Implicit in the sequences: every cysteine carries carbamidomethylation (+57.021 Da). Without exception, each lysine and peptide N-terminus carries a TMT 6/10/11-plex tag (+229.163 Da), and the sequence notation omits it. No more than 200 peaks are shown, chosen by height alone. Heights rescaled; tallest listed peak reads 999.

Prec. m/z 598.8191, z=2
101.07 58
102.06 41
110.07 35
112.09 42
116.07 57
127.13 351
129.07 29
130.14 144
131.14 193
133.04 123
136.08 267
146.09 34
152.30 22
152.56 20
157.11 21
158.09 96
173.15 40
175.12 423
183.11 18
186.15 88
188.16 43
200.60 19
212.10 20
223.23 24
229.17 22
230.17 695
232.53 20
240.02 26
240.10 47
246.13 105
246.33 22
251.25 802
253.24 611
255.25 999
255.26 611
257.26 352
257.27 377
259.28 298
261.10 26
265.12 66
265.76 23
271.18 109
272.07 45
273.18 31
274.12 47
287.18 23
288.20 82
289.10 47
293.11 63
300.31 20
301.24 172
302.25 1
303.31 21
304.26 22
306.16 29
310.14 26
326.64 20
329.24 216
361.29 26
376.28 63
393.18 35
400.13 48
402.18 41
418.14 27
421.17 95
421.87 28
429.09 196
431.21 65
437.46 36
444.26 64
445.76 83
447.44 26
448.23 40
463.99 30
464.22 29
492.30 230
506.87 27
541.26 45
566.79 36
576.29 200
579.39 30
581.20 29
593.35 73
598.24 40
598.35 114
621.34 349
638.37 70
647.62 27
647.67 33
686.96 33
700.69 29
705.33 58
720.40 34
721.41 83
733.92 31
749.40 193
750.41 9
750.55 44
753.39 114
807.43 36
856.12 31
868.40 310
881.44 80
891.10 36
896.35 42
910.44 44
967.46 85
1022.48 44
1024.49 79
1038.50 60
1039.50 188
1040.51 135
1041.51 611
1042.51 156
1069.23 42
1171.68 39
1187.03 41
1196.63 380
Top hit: VYEQCLR
Estimated confidence: confident
Lower-ranked matches: none found
Calculated monoisotopic mass: 1195.6222 Da; Mass error: +1.2 ppm; Bond coverage: 6 of 6; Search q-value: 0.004; Precursor neutral mass: 1195.624 Da; Residues the ladder does not order: none
Fragment ions: 101.07 imm(Q), 102.06 imm(E), 112.09 imm(R-NH3), 127.13 reporter, 130.14 reporter, 131.14 reporter, 133.04 imm(C(cam)), 136.08 imm(Y), 157.11 y1-H2O, 158.09 y1-NH3, 175.12 y1, 230.17 cleaved tag, 271.18 y2-NH3, 288.20 y2, 301.24 a1, 302.25 a1 isotope, 329.24 b1, 400.13 int(EQC-H2O), 402.18 int(QCL), 418.14 int(EQC), 421.17 int(YEQ), 431.21 y3-NH3, 448.23 y3, 492.30 b2, 576.29 y4, 581.20 int(YEQC), 593.35 a3, 621.34 b3, 705.33 y5, 721.41 a4, 749.40 b4, 750.41 b4 isotope, 868.40 y6, 1196.63 precursor

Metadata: Sample from Cyprinodon variegatus. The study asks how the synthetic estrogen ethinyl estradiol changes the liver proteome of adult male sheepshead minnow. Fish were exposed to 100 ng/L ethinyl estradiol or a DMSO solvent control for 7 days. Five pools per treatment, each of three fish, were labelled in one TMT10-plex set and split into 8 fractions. Sample details: run type: fraction series; material: liver; sex: male; TMT mix: 5 ethinyl estradiol 100 ng/L pools and 5 solvent control (DMSO) pools; time: 7 days exposure. Protein digestion was performed with trypsin. The spectra were recorded on LTQ Orbitrap Elite.